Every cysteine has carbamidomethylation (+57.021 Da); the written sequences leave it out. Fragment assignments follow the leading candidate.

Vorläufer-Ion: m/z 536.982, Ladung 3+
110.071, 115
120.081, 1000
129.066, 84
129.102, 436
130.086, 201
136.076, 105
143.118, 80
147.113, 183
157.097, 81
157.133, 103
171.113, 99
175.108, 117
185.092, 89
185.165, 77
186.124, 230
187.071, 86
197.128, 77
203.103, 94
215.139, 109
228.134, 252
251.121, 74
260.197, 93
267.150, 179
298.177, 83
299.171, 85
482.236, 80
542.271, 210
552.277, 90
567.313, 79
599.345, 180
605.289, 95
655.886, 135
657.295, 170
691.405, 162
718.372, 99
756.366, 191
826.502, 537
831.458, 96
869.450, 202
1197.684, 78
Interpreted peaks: 826.502 (y7); 129.102 (y1-H2O); 228.134 (b3); 130.086 (y1-NH3); 147.113 (y1); 599.345 (y11++); 691.405 (y13++); 655.886 (y12++); 260.197 (y2); 299.171 (b4); 129.066 (b2); 567.313 (internal PLEQV); 1197.684 (y11)
Best candidate: AGVALGEGKPLEQVLK
Assignment confidence: good, 90%
PTMs: none
Backbone bonds with an ion: 7 of 15
Precursor neutral mass: 1607.924 Da

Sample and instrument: Peptides were produced with trypsin as the protease. Which instrument and fragmentation? Orbitrap Exploris 480 and HCD.